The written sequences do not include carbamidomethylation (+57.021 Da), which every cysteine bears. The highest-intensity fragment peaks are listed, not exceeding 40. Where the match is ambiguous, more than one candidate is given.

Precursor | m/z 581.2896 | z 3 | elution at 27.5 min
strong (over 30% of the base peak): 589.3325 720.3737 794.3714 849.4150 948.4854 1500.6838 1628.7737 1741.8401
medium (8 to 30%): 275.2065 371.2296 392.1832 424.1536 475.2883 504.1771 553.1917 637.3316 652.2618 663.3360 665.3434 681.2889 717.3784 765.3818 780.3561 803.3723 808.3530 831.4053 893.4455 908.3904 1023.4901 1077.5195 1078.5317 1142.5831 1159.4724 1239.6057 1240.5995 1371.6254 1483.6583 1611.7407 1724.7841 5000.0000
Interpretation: IKEMYEVEMNEAKK
Reliability: firm
Alternative assignments: -
Modified residues: none | Elemental formula: C75H124N18O25S2 | Precursor mass error: +2.5 ppm | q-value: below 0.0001 | Measured neutral mass: 1740.847 Da | Order not fixed by the main ion series: E11-A12
Fragment annotation: y2 at 275.2065 | y4 at 475.2883 | y5 at 589.3325 | y6 at 720.3737 | y7 at 849.4150 | y8 at 948.4854 | y9 at 1077.5195 | y10 at 1240.5995 | y11 at 1371.6254 | y12 at 1500.6838 | y13 at 1628.7737 | b3 at 371.2296 | b5 at 665.3434 | b6 at 794.3714 | b7 at 893.4455 | y7-H2O at 831.4053 | y12-NH3 at 1483.6583 | y13-NH3 at 1611.7407 | int. YEV at 392.1832 | int. EMY at 424.1536 | int. EMNE at 504.1771

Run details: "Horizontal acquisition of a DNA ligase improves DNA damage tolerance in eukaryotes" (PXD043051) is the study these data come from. Sample source (organism): Adineta vaga. The sample: material: whole animal soluble protein extract. Peptides were generated by digestion with trypsin. The experiment used timsTOF Pro as its mass spectrometer.